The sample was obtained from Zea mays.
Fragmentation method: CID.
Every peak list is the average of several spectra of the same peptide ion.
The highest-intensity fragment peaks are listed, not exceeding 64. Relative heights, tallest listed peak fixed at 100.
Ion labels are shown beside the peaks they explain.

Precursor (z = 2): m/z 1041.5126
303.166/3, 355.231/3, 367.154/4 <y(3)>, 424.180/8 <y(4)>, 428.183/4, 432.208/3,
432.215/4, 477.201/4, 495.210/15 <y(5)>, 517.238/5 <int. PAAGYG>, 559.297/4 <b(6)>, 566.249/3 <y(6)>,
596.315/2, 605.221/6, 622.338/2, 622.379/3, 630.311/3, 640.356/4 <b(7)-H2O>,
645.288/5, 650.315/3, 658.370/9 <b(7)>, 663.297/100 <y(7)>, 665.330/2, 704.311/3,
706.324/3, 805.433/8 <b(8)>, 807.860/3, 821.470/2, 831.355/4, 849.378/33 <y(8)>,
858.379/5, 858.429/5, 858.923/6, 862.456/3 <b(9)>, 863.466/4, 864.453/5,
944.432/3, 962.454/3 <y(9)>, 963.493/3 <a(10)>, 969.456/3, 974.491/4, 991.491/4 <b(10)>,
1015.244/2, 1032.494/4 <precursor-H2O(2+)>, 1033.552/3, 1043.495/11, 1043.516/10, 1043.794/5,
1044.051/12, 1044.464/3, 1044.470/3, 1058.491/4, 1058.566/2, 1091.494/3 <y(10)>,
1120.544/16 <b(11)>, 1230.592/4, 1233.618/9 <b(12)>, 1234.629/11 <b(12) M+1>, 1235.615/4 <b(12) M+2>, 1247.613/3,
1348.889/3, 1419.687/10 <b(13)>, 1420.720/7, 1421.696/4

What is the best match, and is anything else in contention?
VLATSSVFGEEIWPAAGYGQ
How sure: almost certain, 99%
Other contenders: nothing close

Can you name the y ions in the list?
y3, y4, y5, y6, y7, y8, y9 and y10.